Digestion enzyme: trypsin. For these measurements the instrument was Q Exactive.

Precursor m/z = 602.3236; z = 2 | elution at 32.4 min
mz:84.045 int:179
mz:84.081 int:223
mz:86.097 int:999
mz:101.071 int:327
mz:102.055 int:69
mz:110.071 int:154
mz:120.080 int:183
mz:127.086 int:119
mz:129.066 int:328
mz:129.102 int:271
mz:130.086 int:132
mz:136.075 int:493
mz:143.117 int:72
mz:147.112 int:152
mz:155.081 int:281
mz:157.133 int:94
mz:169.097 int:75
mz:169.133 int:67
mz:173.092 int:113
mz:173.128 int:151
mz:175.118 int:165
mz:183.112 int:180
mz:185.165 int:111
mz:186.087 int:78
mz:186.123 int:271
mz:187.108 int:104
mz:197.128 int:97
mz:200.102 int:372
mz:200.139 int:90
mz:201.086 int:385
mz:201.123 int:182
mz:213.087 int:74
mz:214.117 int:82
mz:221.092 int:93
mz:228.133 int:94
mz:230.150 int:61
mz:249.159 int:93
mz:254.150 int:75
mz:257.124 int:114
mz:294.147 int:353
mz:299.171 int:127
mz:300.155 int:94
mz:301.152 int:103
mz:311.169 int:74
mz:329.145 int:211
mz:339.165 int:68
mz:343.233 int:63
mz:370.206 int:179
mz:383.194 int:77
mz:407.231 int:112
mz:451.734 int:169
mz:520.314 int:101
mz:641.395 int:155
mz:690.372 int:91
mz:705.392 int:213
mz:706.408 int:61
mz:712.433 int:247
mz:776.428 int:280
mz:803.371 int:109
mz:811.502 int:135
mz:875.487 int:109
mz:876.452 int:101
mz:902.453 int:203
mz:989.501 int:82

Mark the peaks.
{"147.11": "y1", "294.15": "y2", "407.23": "y3", "520.31": "y4", "705.39": "y6", "776.43": "y7", "129.07": "b2", "200.10": "b3", "329.15": "b4", "129.10": "y1-H2O", "130.09": "y1-NH3", "230.15": "y2-CH4SO", "343.23": "y3-CH4SO", "641.40": "y6-CH4SO", "712.43": "y7-CH4SO", "811.50": "y8-CH4SO", "101.07": "a2", "301.15": "a4", "228.13": "int(VAG)", "257.12": "int(AGQ)", "299.17": "int(GQL)", "300.16": "int(AEV)", "370.21": "int(AGQL)", "84.05": "Imm-E-H2O", "84.08": "Imm-K-NH3", "86.10": "Imm-L/I", "102.06": "Imm-E"}

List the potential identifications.
1. GAAEVAGQLIM[+15.9949]K - 99%

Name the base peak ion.
The ion at m/z 86.097 is Imm-L/I, corresponding to the immonium ion of leucine or isoleucine.